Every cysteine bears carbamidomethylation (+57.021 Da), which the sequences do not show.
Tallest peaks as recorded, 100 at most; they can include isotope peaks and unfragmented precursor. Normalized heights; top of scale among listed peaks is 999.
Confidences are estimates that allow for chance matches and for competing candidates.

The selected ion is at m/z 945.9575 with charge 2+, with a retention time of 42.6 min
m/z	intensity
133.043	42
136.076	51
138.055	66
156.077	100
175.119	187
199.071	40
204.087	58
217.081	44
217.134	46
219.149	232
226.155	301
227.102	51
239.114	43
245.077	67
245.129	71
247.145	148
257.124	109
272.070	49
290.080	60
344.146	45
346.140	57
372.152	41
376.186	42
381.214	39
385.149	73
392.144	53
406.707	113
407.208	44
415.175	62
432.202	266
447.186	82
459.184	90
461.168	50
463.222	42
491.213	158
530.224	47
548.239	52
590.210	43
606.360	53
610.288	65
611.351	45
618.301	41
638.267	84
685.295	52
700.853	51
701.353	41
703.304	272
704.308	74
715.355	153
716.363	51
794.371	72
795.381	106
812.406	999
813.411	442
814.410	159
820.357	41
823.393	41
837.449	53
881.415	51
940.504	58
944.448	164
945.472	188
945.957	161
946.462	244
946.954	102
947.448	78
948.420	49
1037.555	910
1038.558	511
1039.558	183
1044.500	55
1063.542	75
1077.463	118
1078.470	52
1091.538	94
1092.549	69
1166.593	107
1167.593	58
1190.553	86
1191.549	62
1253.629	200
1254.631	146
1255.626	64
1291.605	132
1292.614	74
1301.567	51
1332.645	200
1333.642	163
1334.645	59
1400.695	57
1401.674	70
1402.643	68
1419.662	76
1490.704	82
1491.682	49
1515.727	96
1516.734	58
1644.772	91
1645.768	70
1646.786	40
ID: FVEDFSEPKPPSVPCR
Assignment confidence: secure
Modifications: only the fixed ones | Elemental formula: C85H127N21O26S | Theoretical neutral mass: 1889.8982 Da | Precursor mass error: +1.2 ppm | Matched intensity: 61% | Neutral mass: 1889.900 Da
What each peak is: 175.119 -> y1, 432.202 -> y3, 618.301 -> y5, 715.355 -> y6, 812.406 -> y7, 940.504 -> y8, 1037.555 -> y9, 1166.593 -> y10, 1253.629 -> y11, 1400.695 -> y12, 700.853 -> y12++, 1515.727 -> y13, 1644.772 -> y14, 247.145 -> b2, 376.186 -> b3, 491.213 -> b4, 415.175 -> y3-NH3, 795.381 -> y7-NH3, 219.149 -> a2, 945.957 -> p++, 199.071 -> int. SE-H2O, 217.081 -> int. SE, 226.155 -> int. PK, 227.102 -> int. EP, 245.077 -> int. ED, 344.146 -> int. VED, 381.214 -> int. PPSV, 392.144 -> int. EDF, 606.360 -> int. PKPPSV, 133.043 -> Imm-C(cam), 701.353 -> y12++ isotope, 716.363 -> y6 isotope, 813.411 -> y7 isotope, 814.410 -> y7 2nd isotope, 946.462 -> p++ isotope, 1038.558 -> y9 isotope, 1039.558 -> y9 2nd isotope, 1167.593 -> y10 isotope, 1254.631 -> y11 isotope, 1255.626 -> y11 2nd isotope, 1516.734 -> y13 isotope, 1645.768 -> y14 isotope
Looks chimeric with: ECLAQTIEQQQEMER (2+, m/z 946.93): 290.080 -> b2, 703.304 -> b6, 820.357 -> y6, 948.420 -> y7, 1077.463 -> y8, 1190.553 -> y9

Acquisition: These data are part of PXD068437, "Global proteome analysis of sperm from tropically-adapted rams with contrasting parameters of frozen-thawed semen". This one is from Ovis aries. Recorded for this sample: strain: hair sheep. Digestion: trypsin. Instrument for these spectra: Q Exactive Plus.